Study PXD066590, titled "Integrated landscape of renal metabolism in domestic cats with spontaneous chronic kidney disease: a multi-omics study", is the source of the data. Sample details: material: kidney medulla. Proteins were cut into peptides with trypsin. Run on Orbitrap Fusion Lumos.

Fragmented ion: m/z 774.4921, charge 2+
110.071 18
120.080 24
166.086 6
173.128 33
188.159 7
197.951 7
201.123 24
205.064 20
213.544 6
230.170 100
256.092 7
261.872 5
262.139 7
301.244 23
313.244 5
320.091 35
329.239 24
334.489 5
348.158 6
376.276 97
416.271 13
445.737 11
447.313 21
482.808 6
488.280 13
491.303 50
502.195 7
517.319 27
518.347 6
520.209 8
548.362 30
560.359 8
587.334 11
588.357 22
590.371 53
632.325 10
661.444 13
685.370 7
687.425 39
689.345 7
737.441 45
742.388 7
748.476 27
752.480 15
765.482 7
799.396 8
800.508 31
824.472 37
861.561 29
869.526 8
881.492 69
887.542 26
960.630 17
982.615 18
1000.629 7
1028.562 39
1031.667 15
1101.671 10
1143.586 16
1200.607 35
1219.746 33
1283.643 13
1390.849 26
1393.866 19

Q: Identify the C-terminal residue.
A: Lysine, symbol K.

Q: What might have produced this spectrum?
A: (tmt)-VSTAVLSITAK(tmt) - very strong, 99%

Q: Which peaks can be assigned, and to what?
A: y1 (376.276), y2 (447.313), y3 (548.362), y4 (661.444), y5 (748.476), y6 (861.561), y7 (960.630), y8 (1031.667), y10 (1219.746), b1 (329.239), b2 (416.271), b3 (517.319), b4 (588.357), b5 (687.425), b6 (800.508), b7 (887.542), b8 (1000.629), b9 (1101.671), b7-H2O (869.526), b8-H2O (982.615), a1 (301.244), a4 (560.359), prec-H2O(2+) (765.482), whole tag (230.170)

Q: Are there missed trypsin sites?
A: The peptide contains none.

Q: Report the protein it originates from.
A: 26S proteasome non-ATPase regulatory subunit 1 (PSMD1, A0ABI7YI52), residues 841 to 851.

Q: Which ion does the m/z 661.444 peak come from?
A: At m/z 661.444 the ion is y4, which denotes the last 4 residues (ITAK), charge 1+.

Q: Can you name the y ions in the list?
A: y1, y2, y3, y4, y5, y6, y7, y8 and y10.